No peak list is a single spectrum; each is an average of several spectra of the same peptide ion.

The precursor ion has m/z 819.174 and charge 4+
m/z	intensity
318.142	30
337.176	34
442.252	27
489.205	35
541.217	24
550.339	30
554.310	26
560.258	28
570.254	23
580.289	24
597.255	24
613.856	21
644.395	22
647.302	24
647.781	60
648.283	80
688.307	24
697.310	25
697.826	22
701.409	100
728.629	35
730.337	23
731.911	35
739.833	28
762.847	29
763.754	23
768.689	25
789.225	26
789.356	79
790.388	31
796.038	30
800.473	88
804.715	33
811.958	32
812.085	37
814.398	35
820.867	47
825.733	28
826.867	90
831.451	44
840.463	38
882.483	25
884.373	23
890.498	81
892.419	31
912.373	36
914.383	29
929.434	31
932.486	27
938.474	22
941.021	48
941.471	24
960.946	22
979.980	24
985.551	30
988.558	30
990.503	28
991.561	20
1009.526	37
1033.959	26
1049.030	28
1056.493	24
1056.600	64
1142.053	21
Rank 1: GHPENFETPGVEVTTGPLGQGIANAVGLALAEK
Posterior probability: 90%
Other contenders: nothing close
Molecular formula: C144H229N39O48 | Matched intensity: 43% | Backbone bonds with an ion: 11 of 32 | Order not shown by the fragments: G1-T8, P9-E12, T15-G16, P17-Q20, G21-I22, N24-A25, L28-K33
Annotation: 442.252: y(4)-H2O | 613.856: y(13)++ | 644.395: y(6) | 647.781: b(12)++ | 648.283: b(12)++ isotope | 688.307: b(13)-H2O++ | 697.310: b(13)++ | 701.409: y(7) | 789.356: b(15)-H2O++ | 800.473: y(8) | 826.867: b(16)++ | 831.451: y(18)-NH3++ | 884.373: a(8) | 890.498: y(19)++ | 912.373: b(8) | 932.486: y(20)-NH3++ | 941.021: y(20)++ | 985.551: y(10) | 1056.600: y(11)

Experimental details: The sample under study is from Zea mays. Ions fragmented via CID.